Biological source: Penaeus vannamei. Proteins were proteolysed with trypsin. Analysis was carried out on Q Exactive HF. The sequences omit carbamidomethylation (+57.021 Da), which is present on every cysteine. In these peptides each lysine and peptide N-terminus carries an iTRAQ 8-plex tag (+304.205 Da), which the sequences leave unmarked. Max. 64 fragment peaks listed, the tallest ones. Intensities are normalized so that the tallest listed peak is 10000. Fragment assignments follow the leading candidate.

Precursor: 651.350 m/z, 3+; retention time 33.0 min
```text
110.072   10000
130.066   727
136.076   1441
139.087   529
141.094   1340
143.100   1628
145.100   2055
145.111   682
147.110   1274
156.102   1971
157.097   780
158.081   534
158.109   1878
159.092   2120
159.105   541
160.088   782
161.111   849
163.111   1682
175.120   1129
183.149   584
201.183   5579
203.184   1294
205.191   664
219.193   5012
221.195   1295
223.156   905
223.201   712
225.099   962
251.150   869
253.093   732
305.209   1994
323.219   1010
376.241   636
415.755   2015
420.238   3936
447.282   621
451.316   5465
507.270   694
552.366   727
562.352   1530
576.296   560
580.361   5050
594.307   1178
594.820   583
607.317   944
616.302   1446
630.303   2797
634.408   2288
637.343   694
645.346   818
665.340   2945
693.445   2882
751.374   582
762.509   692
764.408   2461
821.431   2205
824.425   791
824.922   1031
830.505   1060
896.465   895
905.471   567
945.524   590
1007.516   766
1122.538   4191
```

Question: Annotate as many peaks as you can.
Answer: {"y1": 451.316, "y2": 580.361, "y3": 693.445, "y4": 830.505, "y4(2+)": 415.755, "y5": 945.524, "y7(2+)": 594.820, "b1": 420.238, "b2": 507.270, "b3": 594.307, "b4": 665.340, "b5": 764.408, "b6": 821.431, "b7": 1007.516, "b8": 1122.538, "b9(2+)": 630.303, "b11(2+)": 751.374, "y2-H2O": 562.352, "b3-H2O": 576.296, "a4": 637.343, "p-H2O(3+)": 645.346, "int(VG)": 157.097, "int(HI-CO)": 223.156, "int(DH-CO)": 225.099, "int(HI)": 251.150, "int(DH)": 253.093, "Imm-H": 110.072, "Imm-W": 159.092}

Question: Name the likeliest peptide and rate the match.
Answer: DSSAVGWDHIEK - 99%

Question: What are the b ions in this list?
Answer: b1, b2, b3, b4, b5, b6, b7, b8, b9 and b11.

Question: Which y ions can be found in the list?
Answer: y1, y2, y3, y4, y5 and y7.

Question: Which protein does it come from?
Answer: Src substrate protein (C7M84_000659, A0A423TVW1), residues 127 to 138.